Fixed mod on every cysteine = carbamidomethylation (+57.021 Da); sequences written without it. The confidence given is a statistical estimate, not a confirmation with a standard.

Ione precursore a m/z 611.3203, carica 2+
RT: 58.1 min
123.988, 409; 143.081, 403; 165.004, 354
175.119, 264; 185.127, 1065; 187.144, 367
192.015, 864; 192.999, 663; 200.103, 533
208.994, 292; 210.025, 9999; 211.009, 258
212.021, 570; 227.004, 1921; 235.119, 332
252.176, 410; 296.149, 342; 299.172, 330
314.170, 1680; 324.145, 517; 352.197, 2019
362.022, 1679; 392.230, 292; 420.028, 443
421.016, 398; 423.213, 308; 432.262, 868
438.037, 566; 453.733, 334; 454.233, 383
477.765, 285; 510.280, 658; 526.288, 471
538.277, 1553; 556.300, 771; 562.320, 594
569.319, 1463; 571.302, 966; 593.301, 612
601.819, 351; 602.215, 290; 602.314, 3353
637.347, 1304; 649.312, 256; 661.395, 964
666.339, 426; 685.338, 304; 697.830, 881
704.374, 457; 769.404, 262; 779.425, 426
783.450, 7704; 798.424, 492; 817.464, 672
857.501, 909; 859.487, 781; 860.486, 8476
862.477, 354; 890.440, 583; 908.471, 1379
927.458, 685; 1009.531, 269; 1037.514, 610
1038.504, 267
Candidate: QR(+10.01)ELEIEER(+10.01)
Conf.: good
Formula: C37[13C]12H84N8[15N]8O19
Calculated mass: 1220.6264 Da
Precursor mass error: -0.3 ppm
Matched intensity: 17%
Bonds covered: 7 of 8
Protein: Eukaryotic translation initiation factor 3 subunit A (EIF3A, Q14152)
Position in protein: 860-868
Taxon: Homo sapiens
Residues the ladder does not order: Q1-R2
Ion assignments: [(185.127, "y1"), (314.170, "y2"), (556.300, "y4"), (602.314, "p-H2O++"), (649.312, "b5-NH3"), (666.339, "b5"), (685.338, "y5"), (779.425, "b6"), (798.424, "y6"), (908.471, "b7"), (927.458, "y7"), (1037.514, "b8")]

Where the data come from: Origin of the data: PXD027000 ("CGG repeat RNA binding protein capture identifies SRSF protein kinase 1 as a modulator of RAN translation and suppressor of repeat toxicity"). Species: Homo sapiens. The study captures proteins bound to CGG repeat RNA inside cells to find regulators of repeat-associated non-AUG (RAN) translation in FXTAS. HEK293T cells were SILAC-labelled, with light cells expressing a PP7-tagged AUG-nLuc control RNA, medium cells a CGG100 repeat RNA and heavy cells a GGGGCC70 repeat RNA. Tagged RNAs were pulled down via FLAG-tagged PP7 coat protein under basal conditions or after thapsigargin-induced stress, in two independent experiments. Recorded for this sample: strain: HEK293T; material: cells; extract: FLAG pull-down of PP7-tagged RNA. Protease for the digest: trypsin. Fragmentation by HCD; spectra measured on Orbitrap Fusion.